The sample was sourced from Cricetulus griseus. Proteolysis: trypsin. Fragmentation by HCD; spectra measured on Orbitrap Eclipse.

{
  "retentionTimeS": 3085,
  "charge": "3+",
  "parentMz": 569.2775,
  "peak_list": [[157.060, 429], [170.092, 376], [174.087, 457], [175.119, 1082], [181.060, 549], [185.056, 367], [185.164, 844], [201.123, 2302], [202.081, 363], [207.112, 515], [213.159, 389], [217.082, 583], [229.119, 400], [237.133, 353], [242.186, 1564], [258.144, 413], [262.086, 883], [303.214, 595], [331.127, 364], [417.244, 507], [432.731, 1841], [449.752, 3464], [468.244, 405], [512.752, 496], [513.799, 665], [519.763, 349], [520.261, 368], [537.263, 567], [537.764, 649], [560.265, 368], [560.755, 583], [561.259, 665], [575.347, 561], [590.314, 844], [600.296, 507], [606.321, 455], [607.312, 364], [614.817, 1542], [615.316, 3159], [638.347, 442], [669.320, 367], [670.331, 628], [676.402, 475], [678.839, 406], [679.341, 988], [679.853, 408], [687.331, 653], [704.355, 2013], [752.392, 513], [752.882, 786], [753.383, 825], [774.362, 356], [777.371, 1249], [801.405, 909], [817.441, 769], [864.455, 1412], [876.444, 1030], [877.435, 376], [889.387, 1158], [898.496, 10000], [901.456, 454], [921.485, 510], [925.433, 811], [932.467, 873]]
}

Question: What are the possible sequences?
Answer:
  DLKDQSSDLNNSLEK (99%)

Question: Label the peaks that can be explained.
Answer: a2 = 201.123 | b2 = 229.119 | y2-18 = 258.144 | y5 = 590.314 | b5 = 600.296 | b6-18 = 669.320 | b6 = 687.331 | y6 = 704.355 | b7 = 774.362 | y7 = 817.441 | b8 = 889.387 | y8 = 932.467

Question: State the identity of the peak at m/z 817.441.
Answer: That peak, m/z 817.441, is y7: the last 7 residues (LNNSLEK), charge 1+.